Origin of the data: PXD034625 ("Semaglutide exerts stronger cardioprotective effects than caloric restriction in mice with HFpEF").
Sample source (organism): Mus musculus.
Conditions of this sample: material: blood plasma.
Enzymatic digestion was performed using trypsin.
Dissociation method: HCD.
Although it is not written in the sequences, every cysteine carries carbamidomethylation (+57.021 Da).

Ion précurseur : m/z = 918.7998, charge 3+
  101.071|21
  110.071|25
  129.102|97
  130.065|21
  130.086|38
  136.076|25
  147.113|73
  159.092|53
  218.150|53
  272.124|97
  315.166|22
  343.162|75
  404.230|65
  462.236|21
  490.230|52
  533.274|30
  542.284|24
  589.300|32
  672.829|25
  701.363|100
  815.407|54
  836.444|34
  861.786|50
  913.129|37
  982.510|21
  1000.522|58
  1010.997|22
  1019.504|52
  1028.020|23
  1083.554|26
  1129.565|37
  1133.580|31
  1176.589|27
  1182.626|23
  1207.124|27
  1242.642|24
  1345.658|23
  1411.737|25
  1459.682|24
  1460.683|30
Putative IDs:
1) GDVAFVKHQTVLDNTEGKNPAEWAK [99%]
Modifications: none; Precursor mass error: +0.1 ppm; Intensity explained: 83%; Bonds covered: 18 of 24; Observed mass: 2753.378 Da
Peak annotations: y6 (701.363) | b3 (272.124) | y1-H2O (129.102) | b4 (343.162) | y1 (147.113) | y3 (404.230) | y9 (1000.522) | y7 (815.407) | y2 (218.150) | imm. W (159.092) | y18++ (1019.504) | b5 (490.230) | y1-NH3 (130.086) | y10 (1129.565) | parent-NH3+++ (913.129) | b8-H2O (836.444) | b6 (589.300) | y13 isotope (1460.683) | y4 (533.274) | b10 (1083.554) | imm. H (110.071) | y12++ (672.829) | b10++ (542.284) | y13 (1459.682) | b11 (1182.626) | y18-NH3++ (1010.997) | a4 (315.166) | b9 (982.510) | imm. Q (101.071) | a5 (462.236)